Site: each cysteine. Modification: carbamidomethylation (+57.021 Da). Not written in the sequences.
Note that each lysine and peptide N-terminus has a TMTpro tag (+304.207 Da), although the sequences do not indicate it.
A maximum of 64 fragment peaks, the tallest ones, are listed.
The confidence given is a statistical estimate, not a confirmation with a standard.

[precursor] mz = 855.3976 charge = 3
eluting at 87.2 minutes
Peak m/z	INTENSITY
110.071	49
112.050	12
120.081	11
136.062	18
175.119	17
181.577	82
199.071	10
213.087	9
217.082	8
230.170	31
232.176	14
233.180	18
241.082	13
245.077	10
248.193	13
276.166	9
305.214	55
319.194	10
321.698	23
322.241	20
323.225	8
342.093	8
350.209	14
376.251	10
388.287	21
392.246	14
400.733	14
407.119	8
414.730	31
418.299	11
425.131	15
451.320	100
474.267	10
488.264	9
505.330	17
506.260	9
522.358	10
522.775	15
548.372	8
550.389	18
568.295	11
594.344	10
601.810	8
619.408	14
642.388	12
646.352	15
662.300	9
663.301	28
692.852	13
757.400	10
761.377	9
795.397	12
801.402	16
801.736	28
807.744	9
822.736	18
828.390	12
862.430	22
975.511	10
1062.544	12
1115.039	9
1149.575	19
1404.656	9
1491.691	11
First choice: SLHGEFS[+79.9663]ASDSSLTDIQETR - 70%; or SLHGEFSAS[+79.9663]DSSLTDIQETR - 30%
From protein: Signal-induced proliferation-associated 1-like protein 1 (Sipa1l1, Q8C0T5)
Observed mass: 2563.171 Da
Labelled peaks (first sequence):
175.119	y1 +R
276.166	y2 +T
646.352	y5 +IQE
761.377	y6 +D
862.430	y7 +T
1062.544	y9 +SL
1149.575	y10 +S
392.246	b1 +S
505.330	b2 +L
642.388	b3 +H
321.698	b3++
350.209	b4++ +G
414.730	b5++ +E
488.264	b6++ +F
522.775	b7-H3PO4++
601.810	b9-H3PO4++
1491.691	b12-H3PO4
822.736	precursor-H3PO4+++
110.071	imm(H)
120.081	imm(F)
305.214	whole tag

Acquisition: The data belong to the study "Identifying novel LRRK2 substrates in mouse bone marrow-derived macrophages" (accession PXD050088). Species: Mus musculus. Sample details: material: bone marrow-derived macrophages. Enzyme used for proteolysis: trypsin. Mass spectrometer Orbitrap Eclipse, fragmentation HCD.